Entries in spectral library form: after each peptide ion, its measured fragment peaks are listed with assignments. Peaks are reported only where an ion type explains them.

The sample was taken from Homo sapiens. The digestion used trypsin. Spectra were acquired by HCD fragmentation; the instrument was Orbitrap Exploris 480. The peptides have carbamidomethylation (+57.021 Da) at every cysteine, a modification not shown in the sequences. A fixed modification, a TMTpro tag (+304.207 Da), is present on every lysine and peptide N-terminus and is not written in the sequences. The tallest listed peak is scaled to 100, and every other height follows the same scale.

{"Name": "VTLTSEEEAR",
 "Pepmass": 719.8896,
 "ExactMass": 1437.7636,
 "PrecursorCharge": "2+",
 "peak_list": {"102.055": [43, "immonium E"],"158.092": [29, "y1-NH3"],"175.119": [97, "y1"],"246.156": [91, "y2"],"305.215": [28, "cleaved tag"],"375.199": [43, "y3"],"376.288": [23, "a1"],"404.283": [70, "b1"],"504.240": [41, "y4"],"505.330": [36, "b2"],"618.414": [33, "b3"],"710.883": [28, "parent-H2O++"],"821.362": [30, "y7"],"934.447": [15, "y8"],"935.536": [17, "b6"],"1035.491": [100, "y9"],"1064.580": [17, "b7"],"1193.621": [30, "b8"]}}
Confidence: near certain